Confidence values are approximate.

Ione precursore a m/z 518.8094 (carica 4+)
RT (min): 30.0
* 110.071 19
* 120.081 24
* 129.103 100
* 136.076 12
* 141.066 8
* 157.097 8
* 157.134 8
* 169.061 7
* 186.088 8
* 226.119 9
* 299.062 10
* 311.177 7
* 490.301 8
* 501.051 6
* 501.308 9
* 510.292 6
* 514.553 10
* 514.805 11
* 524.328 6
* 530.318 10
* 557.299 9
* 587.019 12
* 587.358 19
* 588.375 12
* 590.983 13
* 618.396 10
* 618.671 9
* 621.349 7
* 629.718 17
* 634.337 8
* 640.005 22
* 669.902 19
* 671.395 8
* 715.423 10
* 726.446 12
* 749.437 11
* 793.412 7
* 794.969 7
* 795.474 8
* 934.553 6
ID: ANKAVHLYKLGKMKTRTL
Certainty: secure
Modifications: none | Theoretical neutral mass: 2071.2088 Da | Precursor error: -0.2 ppm | Intensity explained: 48% | Source protein: EKC/KEOPS complex subunit TPRKB (TPRKB, Q9Y3C4) | Taxon: Homo sapiens | Observed mass: 2071.208 Da
Ion assignments:
* 110.071 19 "imm H"
* 120.081 24 "none"
* 129.103 100 "none"
* 136.076 12 "imm Y"
* 141.066 8 "none"
* 157.097 8 "none"
* 157.134 8 "none"
* 169.061 7 "b2-NH3"
* 186.088 8 "b2"
* 226.119 9 "none"
* 299.062 10 "none"
* 311.177 7 "b6++"
* 490.301 8 "y4"
* 501.051 6 "y17++++"
* 501.308 9 "none"
* 510.292 6 "none"
* 514.553 10 "precursor-NH3++++"
* 514.805 11 "precursor-NH3++++ 13C"
* 524.328 6 "y9++"
* 530.318 10 "y13+++"
* 557.299 9 "none"
* 587.019 12 "y15+++"
* 587.358 19 "y15+++ 13C"
* 588.375 12 "y10++"
* 590.983 13 "none"
* 618.396 10 "y5"
* 618.671 9 "none"
* 621.349 7 "b6"
* 629.718 17 "y16+++"
* 634.337 8 "none"
* 640.005 22 "none"
* 669.902 19 "y11++"
* 671.395 8 "none"
* 715.423 10 "none"
* 726.446 12 "y12++"
* 749.437 11 "y6"
* 793.412 7 "none"
* 794.969 7 "y13++"
* 795.474 8 "y13++ 13C"
* 934.553 6 "y8"

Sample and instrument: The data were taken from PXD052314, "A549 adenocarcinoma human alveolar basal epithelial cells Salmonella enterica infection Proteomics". Species listed for the study: Escherichia coli and Homo sapiens. Experimental condition: strain: A549; material: cells. Prep note: protease digestion skipped. The mass spectrometer used was Orbitrap Exploris 480, with HCD as the fragmentation method.